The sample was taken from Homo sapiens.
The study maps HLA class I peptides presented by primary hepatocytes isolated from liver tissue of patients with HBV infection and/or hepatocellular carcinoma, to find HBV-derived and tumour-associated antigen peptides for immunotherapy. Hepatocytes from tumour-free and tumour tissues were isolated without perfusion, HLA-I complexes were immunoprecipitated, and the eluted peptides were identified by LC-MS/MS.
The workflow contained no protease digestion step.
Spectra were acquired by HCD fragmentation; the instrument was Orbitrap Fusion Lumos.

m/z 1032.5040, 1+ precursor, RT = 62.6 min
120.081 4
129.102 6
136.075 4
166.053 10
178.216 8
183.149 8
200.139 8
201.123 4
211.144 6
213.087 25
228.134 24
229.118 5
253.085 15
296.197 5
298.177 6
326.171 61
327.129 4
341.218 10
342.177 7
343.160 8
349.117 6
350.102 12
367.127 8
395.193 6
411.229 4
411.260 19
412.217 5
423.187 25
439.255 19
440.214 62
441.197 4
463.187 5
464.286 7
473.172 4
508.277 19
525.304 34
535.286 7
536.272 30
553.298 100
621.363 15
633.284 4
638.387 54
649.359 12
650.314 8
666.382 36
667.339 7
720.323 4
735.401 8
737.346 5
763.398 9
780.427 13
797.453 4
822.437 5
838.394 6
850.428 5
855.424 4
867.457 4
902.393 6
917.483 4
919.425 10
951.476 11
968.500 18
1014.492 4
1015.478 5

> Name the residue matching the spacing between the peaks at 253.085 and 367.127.
The gap amounts to 114.042; the matching residue is asparagine (N) at residue mass 114.043.

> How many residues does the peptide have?
9 amino acid residues.

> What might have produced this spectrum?
LPDLNINSM(ox) (99%)

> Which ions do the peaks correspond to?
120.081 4 ?
129.102 6 ?
136.075 4 ?
166.053 10 y1
178.216 8 ?
183.149 8 a2
200.139 8 int(LN-CO)
201.123 4 int(DL-CO)
211.144 6 b2
213.087 25 int(PD)
228.134 24 int(LN)
229.118 5 int(DL)
253.085 15 y2
296.197 5 ?
298.177 6 a3
326.171 61 b3
327.129 4 ?
341.218 10 int(LNI)
342.177 7 int(NIN)
343.160 8 int(DLN)
349.117 6 y3-H2O
350.102 12 ?
367.127 8 y3
395.193 6 ?
411.229 4 ?
411.260 19 a4
412.217 5 ?
423.187 25 ?
439.255 19 b4
440.214 62 int(PDLN)
441.197 4 ?
463.187 5 y4-NH3
464.286 7 ?
473.172 4 ?
508.277 19 ?
525.304 34 a5
535.286 7 b5-H2O
536.272 30 b5-NH3
553.298 100 b5
621.363 15 ?
633.284 4 ?
638.387 54 a6
649.359 12 b6-NH3
650.314 8 ?
666.382 36 b6
667.339 7 int(PDLNIN)
720.323 4 ?
735.401 8 ?
737.346 5 ?
763.398 9 b7-NH3
780.427 13 b7
797.453 4 ?
822.437 5 ?
838.394 6 ?
850.428 5 b8-NH3
855.424 4 y8-CH4SO
867.457 4 b8
902.393 6 y8-NH3
917.483 4 ?
919.425 10 y8
951.476 11 ?
968.500 18 parent-CH4SO
1014.492 4 parent-H2O
1015.478 5 parent-NH3

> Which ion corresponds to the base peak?
It is b5 at m/z 553.298: the first 5 residues (LPDLN), charge 1+.

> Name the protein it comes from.
Zinc finger protein 480 (ZNF480, Q8WV37), residues 70 to 78.

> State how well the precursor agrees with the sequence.
m/z calculated: 1032.5030. Resulting error: +0.9 ppm.